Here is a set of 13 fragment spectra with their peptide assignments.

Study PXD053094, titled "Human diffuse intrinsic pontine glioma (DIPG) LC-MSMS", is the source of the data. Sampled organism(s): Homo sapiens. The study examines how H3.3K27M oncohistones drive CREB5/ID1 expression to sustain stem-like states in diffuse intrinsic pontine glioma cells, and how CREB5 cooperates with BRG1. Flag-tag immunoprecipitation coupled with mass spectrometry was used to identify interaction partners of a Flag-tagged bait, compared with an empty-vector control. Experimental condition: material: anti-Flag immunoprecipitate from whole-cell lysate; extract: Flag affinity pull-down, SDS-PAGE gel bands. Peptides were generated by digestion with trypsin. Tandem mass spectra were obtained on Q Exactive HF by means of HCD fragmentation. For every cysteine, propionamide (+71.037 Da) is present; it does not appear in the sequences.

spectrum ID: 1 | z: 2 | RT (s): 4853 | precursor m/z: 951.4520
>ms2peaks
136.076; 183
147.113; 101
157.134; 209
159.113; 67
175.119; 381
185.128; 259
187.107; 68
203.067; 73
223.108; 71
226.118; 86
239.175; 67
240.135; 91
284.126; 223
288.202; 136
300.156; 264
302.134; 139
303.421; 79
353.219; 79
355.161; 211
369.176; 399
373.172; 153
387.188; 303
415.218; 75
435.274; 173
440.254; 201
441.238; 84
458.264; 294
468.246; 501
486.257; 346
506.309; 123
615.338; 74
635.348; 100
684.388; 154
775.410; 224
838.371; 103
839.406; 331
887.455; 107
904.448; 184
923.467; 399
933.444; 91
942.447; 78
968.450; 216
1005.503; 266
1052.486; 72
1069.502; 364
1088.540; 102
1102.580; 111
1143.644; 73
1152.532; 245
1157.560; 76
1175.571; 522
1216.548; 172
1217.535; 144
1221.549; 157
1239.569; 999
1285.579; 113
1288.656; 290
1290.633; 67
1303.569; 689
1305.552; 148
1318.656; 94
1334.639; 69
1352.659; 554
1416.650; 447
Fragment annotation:
m/z 175.119: y1
m/z 288.202: y2
m/z 435.274: y3
m/z 506.309: y4
m/z 635.348: y5
m/z 839.406: y7
m/z 968.450: y8
m/z 1069.502: y9
m/z 1216.548: y10
m/z 1303.569: y11
m/z 1416.650: y12
m/z 185.128: b2
m/z 300.156: b3
m/z 387.188: b4
m/z 486.257: b5
m/z 775.410: y7-64
m/z 904.448: y8-64
m/z 1005.503: y9-64
m/z 1052.486: y9-17
m/z 1152.532: y10-64
m/z 1239.569: y11-64
m/z 1352.659: y12-64
m/z 369.176: b4-18
m/z 468.246: b5-18
m/z 157.134: a2
m/z 458.264: a5
m/z 942.447: parent-18(2+)
m/z 159.113: SV-28 internal
m/z 187.107: SV internal
m/z 203.067: DS internal
m/z 284.126: DSV-18 internal
m/z 302.134: DSV internal
m/z 415.218: LDSV internal
First choice: ALDSVISM[+15.9949]TEGM[+15.9949]EAFLR
P(correct): 99%

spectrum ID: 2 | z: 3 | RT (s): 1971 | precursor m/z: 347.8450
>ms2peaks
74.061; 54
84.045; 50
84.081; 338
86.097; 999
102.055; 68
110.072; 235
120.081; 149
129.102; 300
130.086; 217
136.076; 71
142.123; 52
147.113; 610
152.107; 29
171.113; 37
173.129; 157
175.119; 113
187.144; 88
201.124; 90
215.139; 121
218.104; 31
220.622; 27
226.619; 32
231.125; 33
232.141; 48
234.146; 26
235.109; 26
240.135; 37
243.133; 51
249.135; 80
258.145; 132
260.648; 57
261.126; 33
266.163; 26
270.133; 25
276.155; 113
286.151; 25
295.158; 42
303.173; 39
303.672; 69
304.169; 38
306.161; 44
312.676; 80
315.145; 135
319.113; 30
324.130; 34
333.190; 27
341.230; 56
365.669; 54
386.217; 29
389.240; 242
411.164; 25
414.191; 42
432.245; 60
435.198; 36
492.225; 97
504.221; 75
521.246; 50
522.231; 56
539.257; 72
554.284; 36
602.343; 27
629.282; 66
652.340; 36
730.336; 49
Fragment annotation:
m/z 175.119: y1
m/z 306.161: y2
m/z 435.198: y3
m/z 218.104: y3(2+)
m/z 492.225: y4
m/z 629.282: y5
m/z 315.145: y5(2+)
m/z 730.336: y6
m/z 365.669: y6(2+)
m/z 414.191: y7(2+)
m/z 215.139: b2
m/z 304.169: b6(2+)
m/z 295.158: b6-18(2+)
m/z 187.144: a2
m/z 324.130: HGE internal
m/z 522.231: PTHGE internal
m/z 74.061: imm(T)
m/z 84.045: imm(E-18)
m/z 86.097: imm(L/I)
m/z 102.055: imm(E)
m/z 110.072: imm(H)
First choice: LTPTHGEMR
P(correct): 99%

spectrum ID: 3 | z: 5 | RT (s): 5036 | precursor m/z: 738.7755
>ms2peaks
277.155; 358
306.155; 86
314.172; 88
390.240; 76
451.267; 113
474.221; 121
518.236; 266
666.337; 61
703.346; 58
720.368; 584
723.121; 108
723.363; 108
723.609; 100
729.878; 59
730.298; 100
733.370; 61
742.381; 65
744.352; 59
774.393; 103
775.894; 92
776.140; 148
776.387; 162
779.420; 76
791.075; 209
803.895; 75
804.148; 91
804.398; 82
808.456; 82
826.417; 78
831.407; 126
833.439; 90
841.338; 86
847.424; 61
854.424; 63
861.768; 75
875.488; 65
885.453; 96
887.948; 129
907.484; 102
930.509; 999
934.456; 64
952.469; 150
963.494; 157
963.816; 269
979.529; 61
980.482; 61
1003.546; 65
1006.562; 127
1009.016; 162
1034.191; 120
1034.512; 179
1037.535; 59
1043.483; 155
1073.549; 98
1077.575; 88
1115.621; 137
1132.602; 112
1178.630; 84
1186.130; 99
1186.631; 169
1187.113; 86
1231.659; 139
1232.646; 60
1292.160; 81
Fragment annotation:
m/z 451.267: y3
m/z 720.368: y6
m/z 833.439: y7
m/z 930.509: y8
m/z 1115.621: y10
m/z 831.407: y14(2+)
m/z 887.948: y15(2+)
m/z 952.469: y16(2+)
m/z 1009.016: y17(2+)
m/z 1186.130: y20(2+)
m/z 791.075: y20(3+)
m/z 1292.160: y22(2+)
m/z 861.768: y22(3+)
m/z 885.453: y23(3+)
m/z 963.494: y25(3+)
m/z 1034.191: y27(3+)
m/z 277.155: b2
m/z 390.240: b3
m/z 703.346: y6-17
m/z 306.155: PHA internal
m/z 314.172: LAE internal
m/z 518.236: PDPHA internal
m/z 1186.631: y20(2+)+i
First choice: YILAEPDPHAPDPEKLELDCWAGKPIPGDLYR
P(correct): 99%

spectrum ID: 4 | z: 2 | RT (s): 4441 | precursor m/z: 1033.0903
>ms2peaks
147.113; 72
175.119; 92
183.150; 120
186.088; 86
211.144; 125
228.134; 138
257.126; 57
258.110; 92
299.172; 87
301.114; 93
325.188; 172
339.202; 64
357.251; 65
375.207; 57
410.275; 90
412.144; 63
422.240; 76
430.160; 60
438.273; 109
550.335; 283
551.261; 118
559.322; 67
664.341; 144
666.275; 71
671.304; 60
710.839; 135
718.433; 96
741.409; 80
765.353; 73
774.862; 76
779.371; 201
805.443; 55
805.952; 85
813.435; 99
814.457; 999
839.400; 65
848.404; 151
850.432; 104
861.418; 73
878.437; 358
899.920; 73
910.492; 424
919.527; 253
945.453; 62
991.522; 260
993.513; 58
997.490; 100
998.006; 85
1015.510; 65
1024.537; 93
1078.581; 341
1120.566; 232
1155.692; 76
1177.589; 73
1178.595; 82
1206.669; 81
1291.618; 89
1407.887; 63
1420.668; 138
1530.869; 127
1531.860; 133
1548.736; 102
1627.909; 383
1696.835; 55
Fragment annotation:
m/z 147.113: y1
m/z 813.435: y7
m/z 910.492: y8
m/z 1078.581: y10
m/z 1206.669: y11
m/z 1530.869: y14
m/z 1627.909: y15
m/z 814.457: y15(2+)
m/z 919.527: y17(2+)
m/z 228.134: b3
m/z 325.188: b4
m/z 438.273: b5
m/z 1155.692: b12
m/z 805.952: y15-17(2+)
m/z 410.275: a5
m/z 422.240: LPPN internal
m/z 550.335: PPNLK internal
m/z 1531.860: y14+i
First choice: AGVPLPPNLKPAPPPTIEEK
P(correct): 90%

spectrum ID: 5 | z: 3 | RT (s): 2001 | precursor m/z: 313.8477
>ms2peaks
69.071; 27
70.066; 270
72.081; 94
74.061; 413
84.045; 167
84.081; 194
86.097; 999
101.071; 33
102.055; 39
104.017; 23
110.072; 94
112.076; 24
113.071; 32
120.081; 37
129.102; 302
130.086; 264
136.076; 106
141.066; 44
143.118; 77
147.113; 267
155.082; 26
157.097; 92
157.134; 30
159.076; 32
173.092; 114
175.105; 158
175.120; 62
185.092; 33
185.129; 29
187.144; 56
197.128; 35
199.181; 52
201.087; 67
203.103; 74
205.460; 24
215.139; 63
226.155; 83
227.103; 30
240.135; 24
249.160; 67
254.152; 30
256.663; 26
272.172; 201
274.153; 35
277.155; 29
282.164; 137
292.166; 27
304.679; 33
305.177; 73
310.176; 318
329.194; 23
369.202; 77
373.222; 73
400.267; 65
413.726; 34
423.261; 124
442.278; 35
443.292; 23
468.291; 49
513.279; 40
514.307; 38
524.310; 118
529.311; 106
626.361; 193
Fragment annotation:
m/z 175.120: y1
m/z 272.172: y2
m/z 400.267: y3
m/z 529.311: y4
m/z 626.361: y5
m/z 413.726: y7(2+)
m/z 185.129: b2
m/z 304.679: y5-18(2+)
m/z 369.202: y6-18(2+)
m/z 157.134: a2
m/z 70.066: imm(P)
m/z 84.045: imm(E-18)
m/z 84.081: imm(K-17)
m/z 86.097: imm(L/I)
m/z 102.055: imm(E)
First choice: LAEPEKPR
P(correct): 99%

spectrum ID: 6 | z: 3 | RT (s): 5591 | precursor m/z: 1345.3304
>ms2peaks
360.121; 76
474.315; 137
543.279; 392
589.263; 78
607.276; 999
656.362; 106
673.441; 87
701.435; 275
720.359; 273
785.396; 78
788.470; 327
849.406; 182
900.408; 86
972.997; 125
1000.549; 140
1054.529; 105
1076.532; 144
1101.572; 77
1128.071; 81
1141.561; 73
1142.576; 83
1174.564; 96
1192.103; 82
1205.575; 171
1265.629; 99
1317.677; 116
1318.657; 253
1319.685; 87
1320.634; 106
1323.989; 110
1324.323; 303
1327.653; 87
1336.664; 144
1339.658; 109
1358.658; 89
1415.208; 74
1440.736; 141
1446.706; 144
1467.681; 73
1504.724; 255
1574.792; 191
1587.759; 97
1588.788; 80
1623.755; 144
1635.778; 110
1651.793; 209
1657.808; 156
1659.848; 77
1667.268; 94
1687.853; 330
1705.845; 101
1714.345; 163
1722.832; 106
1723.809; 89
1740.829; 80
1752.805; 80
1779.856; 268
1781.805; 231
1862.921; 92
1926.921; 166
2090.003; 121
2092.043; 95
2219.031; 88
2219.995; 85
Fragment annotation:
m/z 607.276: y5
m/z 720.359: y6
m/z 849.406: y7
m/z 1076.532: y9
m/z 1205.575: y10
m/z 1318.657: y11
m/z 1504.724: y13
m/z 1651.793: y14
m/z 1722.832: y15
m/z 1779.856: y16
m/z 1926.921: y17
m/z 2090.003: y18
m/z 2219.031: y19
m/z 1623.755: y28(2+)
m/z 1667.268: y29(2+)
m/z 1723.809: y30(2+)
m/z 474.315: b4
m/z 701.435: b7
m/z 788.470: b8
m/z 1000.549: b10
m/z 1317.677: b13
m/z 1446.706: b14
m/z 1574.792: b15
m/z 1687.853: b16
m/z 972.997: b18(2+)
m/z 1054.529: b19(2+)
m/z 1128.071: b20(2+)
m/z 1192.103: b22(2+)
m/z 1265.629: b23(2+)
m/z 1358.658: b25(2+)
m/z 1415.208: b26(2+)
m/z 1657.808: b30(2+)
m/z 1714.345: b31(2+)
m/z 543.279: y5-64
m/z 589.263: y5-18
m/z 656.362: y6-64
m/z 1862.921: y17-64
m/z 1705.845: b31-17(2+)
m/z 673.441: a7
m/z 1323.989: parent-64(3+)
m/z 1339.658: parent-17(3+)
m/z 360.121: PM[+15.9949]D internal
m/z 1324.323: parent-64(3+)+i
First choice: KVFVGGLSPDTSEEQIKEYFGAFGEIENIELPM[+15.9949]DTK
P(correct): 99%

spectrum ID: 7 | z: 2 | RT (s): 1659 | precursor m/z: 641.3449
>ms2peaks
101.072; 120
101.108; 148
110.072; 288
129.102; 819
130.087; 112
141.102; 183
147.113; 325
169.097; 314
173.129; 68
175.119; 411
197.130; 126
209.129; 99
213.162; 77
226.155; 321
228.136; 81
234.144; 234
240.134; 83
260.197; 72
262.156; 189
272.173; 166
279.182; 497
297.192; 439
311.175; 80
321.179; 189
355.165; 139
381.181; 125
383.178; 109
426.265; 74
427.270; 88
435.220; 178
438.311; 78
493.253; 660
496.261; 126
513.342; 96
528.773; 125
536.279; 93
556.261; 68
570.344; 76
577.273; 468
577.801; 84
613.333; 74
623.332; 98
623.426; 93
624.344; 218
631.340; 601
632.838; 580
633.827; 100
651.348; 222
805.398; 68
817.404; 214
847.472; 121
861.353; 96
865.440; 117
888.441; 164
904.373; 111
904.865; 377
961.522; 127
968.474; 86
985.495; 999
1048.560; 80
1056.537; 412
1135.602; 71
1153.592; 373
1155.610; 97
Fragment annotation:
m/z 147.113: y1
m/z 234.144: y2
m/z 321.179: y3
m/z 435.220: y4
m/z 631.340: y6
m/z 817.404: y8
m/z 888.441: y9
m/z 985.495: y10
m/z 493.253: y10(2+)
m/z 1056.537: y11
m/z 528.773: y11(2+)
m/z 1153.592: y12
m/z 226.155: b2
m/z 297.192: b3
m/z 651.348: b7
m/z 847.472: b9
m/z 961.522: b10
m/z 1048.560: b11
m/z 129.102: y1-18
m/z 130.087: y1-17
m/z 613.333: y6-18
m/z 968.474: y10-17
m/z 209.129: b2-17
m/z 279.182: b3-18
m/z 101.108: a1
m/z 632.838: parent-17(2+)
m/z 141.102: PA-28 internal
m/z 169.097: PA internal
m/z 197.130: PV internal
m/z 240.134: APA internal
m/z 355.165: PAGE internal
First choice: KPAPAGEPVNSSK
P(correct): 99%

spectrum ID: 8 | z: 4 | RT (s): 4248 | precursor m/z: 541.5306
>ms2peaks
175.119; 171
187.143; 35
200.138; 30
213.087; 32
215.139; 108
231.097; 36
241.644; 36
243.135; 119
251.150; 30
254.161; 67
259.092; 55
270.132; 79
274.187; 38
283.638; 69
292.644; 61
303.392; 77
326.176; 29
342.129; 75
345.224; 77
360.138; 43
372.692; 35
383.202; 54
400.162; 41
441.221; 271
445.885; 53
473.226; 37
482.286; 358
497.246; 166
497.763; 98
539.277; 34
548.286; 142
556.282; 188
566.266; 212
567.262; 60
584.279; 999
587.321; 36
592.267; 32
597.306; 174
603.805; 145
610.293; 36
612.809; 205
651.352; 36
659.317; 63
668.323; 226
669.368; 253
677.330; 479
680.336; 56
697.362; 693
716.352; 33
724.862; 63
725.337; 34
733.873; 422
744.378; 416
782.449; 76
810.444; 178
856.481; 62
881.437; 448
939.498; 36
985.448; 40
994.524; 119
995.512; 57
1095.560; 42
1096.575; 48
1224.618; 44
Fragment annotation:
m/z 175.119: y1
m/z 274.187: y2
m/z 345.224: y3
m/z 482.286: y4
m/z 241.644: y4(2+)
m/z 597.306: y5
m/z 744.378: y6
m/z 372.692: y6(2+)
m/z 881.437: y7
m/z 441.221: y7(2+)
m/z 994.524: y8
m/z 497.763: y8(2+)
m/z 1095.560: y9
m/z 548.286: y9(2+)
m/z 1224.618: y10
m/z 612.809: y10(2+)
m/z 677.330: y11(2+)
m/z 733.873: y12(2+)
m/z 254.161: b2
m/z 383.202: b3
m/z 497.246: b4
m/z 584.279: b5
m/z 292.644: b5(2+)
m/z 697.362: b6
m/z 810.444: b7
m/z 939.498: b8
m/z 539.277: y9-18(2+)
m/z 603.805: y10-18(2+)
m/z 668.323: y11-18(2+)
m/z 724.862: y12-18(2+)
m/z 566.266: b5-18
m/z 283.638: b5-18(2+)
m/z 680.336: b6-17
m/z 556.282: a5
m/z 669.368: a6
m/z 782.449: a7
m/z 187.143: TL-28 internal
m/z 213.087: ET-18 internal
m/z 215.139: TL internal
m/z 231.097: ET internal
m/z 243.135: LE internal
m/z 251.150: LH internal
m/z 259.092: EE internal
m/z 342.129: EET-18 internal
m/z 360.138: EET internal
m/z 400.162: HFD internal
m/z 473.226: LEET internal
First choice: RPENSLLEETLHFDHAVR
P(correct): 99%

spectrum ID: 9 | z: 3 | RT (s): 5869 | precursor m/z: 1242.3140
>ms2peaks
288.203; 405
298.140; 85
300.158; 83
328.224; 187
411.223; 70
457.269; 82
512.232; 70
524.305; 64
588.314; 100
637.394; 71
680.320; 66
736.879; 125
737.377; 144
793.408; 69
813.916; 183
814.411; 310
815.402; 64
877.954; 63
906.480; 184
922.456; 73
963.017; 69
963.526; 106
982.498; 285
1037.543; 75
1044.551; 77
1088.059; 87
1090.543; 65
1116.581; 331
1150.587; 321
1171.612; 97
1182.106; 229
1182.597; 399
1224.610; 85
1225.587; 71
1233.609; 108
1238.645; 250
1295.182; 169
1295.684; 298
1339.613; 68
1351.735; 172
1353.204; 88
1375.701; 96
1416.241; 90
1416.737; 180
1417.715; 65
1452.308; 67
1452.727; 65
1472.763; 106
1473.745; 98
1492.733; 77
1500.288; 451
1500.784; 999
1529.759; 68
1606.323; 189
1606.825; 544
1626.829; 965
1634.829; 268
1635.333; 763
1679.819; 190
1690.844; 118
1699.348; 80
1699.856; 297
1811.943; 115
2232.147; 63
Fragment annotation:
m/z 288.203: y2
m/z 588.314: y5
m/z 814.411: y7
m/z 982.498: y9
m/z 1150.587: y11
m/z 1375.701: y13
m/z 1472.763: y14
m/z 736.879: y14(2+)
m/z 1529.759: y15
m/z 1626.829: y16
m/z 813.916: y16(2+)
m/z 877.954: y17(2+)
m/z 1811.943: y18
m/z 906.480: y18(2+)
m/z 963.017: y19(2+)
m/z 1044.551: y20(2+)
m/z 1088.059: y21(2+)
m/z 2232.147: y22
m/z 1116.581: y22(2+)
m/z 1182.106: y23(2+)
m/z 1238.645: y24(2+)
m/z 1295.182: y25(2+)
m/z 1351.735: y26(2+)
m/z 1416.241: y27(2+)
m/z 1500.288: y29(2+)
m/z 1606.323: y31(2+)
m/z 1634.829: y32(2+)
m/z 1699.348: y33(2+)
m/z 328.224: b3
m/z 457.269: b4
m/z 1690.844: y33-17(2+)
m/z 298.140: PAE internal
m/z 300.158: LEG internal
m/z 411.223: PAEL internal
m/z 524.305: PAELL internal
m/z 637.394: PAELLL internal
m/z 737.377: y14(2+)+i
m/z 963.526: y19(2+)+i
m/z 1295.684: y25(2+)+i
m/z 1416.737: y27(2+)+i
m/z 1500.784: y29(2+)+i
m/z 1606.825: y31(2+)+i
m/z 1635.333: y32(2+)+i
m/z 1699.856: y33(2+)+i
First choice: TLLEGPDPAELLLMGSYLGKPGPPQPAPAPEGQDLR
P(correct): 99%

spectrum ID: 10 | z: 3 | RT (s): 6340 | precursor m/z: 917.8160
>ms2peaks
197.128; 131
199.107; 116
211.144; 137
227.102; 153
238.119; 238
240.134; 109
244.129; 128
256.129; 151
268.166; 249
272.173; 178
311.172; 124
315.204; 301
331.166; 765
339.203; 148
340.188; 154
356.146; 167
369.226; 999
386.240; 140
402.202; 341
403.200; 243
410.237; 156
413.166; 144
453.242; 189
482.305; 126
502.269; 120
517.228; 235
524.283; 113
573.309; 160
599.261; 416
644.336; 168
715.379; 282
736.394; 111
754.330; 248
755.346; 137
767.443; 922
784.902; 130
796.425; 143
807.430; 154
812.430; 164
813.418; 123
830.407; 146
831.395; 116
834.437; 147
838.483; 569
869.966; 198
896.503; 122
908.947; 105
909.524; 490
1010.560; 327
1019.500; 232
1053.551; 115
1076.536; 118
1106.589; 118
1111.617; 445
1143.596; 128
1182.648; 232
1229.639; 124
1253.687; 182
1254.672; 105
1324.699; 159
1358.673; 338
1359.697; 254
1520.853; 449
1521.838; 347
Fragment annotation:
m/z 244.129: y3
m/z 599.261: y6
m/z 1019.500: b10
m/z 1229.639: b12
m/z 1358.673: b13
m/z 784.902: b15(2+)
m/z 834.437: b16(2+)
m/z 869.966: b17(2+)
m/z 1254.672: b24(2+)
m/z 402.202: b8-18(2+)
First choice: THPVPMGTPTPLEPLVALLGMPEEGPA
P(correct): 90%

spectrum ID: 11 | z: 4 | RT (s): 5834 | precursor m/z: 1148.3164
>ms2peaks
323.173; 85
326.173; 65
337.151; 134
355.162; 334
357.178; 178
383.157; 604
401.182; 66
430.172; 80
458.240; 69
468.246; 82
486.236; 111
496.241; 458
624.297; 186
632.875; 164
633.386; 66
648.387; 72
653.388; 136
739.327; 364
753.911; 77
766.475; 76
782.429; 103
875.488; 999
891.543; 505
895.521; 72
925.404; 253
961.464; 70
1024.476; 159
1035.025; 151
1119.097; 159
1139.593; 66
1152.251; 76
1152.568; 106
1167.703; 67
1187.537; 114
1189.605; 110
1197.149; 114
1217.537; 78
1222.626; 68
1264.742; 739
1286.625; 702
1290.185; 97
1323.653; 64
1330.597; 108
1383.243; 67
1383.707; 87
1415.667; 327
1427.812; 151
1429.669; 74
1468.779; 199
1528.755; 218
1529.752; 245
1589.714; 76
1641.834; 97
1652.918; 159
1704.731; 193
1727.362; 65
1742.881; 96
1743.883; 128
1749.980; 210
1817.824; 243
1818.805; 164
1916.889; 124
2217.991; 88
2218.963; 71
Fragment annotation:
m/z 891.543: y8
m/z 1167.703: y10
m/z 1264.742: y11
m/z 632.875: y11(2+)
m/z 1427.812: y12
m/z 1652.918: y14
m/z 1749.980: y15
m/z 875.488: y15(2+)
m/z 1119.097: y19(2+)
m/z 1197.149: y20(2+)
m/z 1290.185: y21(2+)
m/z 1383.243: y22(2+)
m/z 1468.779: y24(2+)
m/z 1727.362: y28(2+)
m/z 1189.605: y29(3+)
m/z 1222.626: y30(3+)
m/z 383.157: b4
m/z 496.241: b5
m/z 624.297: b6
m/z 739.327: b7
m/z 925.404: b8
m/z 1024.476: b9
m/z 1217.537: b20-17(2+)
m/z 355.162: a4
m/z 468.246: a5
m/z 323.173: PPQ internal
m/z 357.178: LQD internal
m/z 401.182: DWV internal
m/z 430.172: QDW internal
m/z 486.236: PPQY internal
m/z 648.387: PAHITK internal
First choice: [-17.0265]-QDGVLQDWVIDDCIGNWWRPNFEPPQYPYIPAHITKPK
P(correct): 90%

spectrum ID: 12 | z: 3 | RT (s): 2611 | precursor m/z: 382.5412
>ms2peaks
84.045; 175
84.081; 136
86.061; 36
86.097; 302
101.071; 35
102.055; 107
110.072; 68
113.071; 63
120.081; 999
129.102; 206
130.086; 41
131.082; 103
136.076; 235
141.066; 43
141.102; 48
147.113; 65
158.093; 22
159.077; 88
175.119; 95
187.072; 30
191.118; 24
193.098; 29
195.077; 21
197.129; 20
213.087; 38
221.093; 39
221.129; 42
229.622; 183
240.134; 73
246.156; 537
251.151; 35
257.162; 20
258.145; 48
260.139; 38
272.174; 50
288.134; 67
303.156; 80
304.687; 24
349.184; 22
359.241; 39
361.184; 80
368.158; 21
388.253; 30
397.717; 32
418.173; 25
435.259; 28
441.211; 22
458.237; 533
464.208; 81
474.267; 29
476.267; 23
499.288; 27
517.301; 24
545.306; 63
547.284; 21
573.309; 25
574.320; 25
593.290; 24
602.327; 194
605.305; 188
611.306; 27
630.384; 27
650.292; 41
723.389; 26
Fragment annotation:
m/z 147.113: y1
m/z 388.253: y3
m/z 517.301: y4
m/z 630.384: y5
m/z 129.102: y1-18
m/z 130.086: y1-17
m/z 257.162: y2-18
m/z 258.145: y2-17
m/z 499.288: y4-18
m/z 435.259: y7-18(2+)
m/z 611.306: b5-18
m/z 102.055: a1
m/z 573.309: parent(2+)
m/z 84.045: imm(E-18)
m/z 84.081: imm(K-17)
m/z 86.097: imm(L/I)
m/z 101.071: imm(Q)
First choice: EEEKLELQK
P(correct): 90%

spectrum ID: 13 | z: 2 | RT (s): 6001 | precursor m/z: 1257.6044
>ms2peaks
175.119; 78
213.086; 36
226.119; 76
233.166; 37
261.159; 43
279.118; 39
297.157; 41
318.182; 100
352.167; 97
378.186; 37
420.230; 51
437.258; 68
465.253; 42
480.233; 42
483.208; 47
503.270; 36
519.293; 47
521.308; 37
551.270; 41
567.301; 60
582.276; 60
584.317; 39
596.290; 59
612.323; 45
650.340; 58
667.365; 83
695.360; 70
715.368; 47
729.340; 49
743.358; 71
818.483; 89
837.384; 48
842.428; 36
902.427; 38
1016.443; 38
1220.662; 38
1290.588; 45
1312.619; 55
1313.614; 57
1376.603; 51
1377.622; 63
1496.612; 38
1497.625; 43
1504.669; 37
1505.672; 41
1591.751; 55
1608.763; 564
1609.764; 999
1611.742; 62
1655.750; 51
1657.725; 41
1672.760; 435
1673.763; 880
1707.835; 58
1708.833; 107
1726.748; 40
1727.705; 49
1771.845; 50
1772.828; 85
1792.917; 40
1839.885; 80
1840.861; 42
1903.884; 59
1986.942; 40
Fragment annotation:
m/z 175.119: y1
m/z 902.427: y7
m/z 1016.443: y8
m/z 1376.603: y11
m/z 1504.669: y12
m/z 1672.760: y14
m/z 1771.845: y15
m/z 261.159: b2
m/z 318.182: b3
m/z 465.253: b4
m/z 612.323: b5
m/z 743.358: b6
m/z 842.428: b7
m/z 1312.619: b12
m/z 1608.763: y14-64
m/z 1655.750: y14-17
m/z 1707.835: y15-64
m/z 233.166: a2
m/z 437.258: a4
m/z 715.368: a6
m/z 1313.614: b12+i
m/z 1505.672: y12+i
m/z 1609.764: y14-64+i
m/z 1708.833: y15-64+i
First choice: FLGFFMVPAQSSWNYNFM[+15.9949]GVR
P(correct): 90%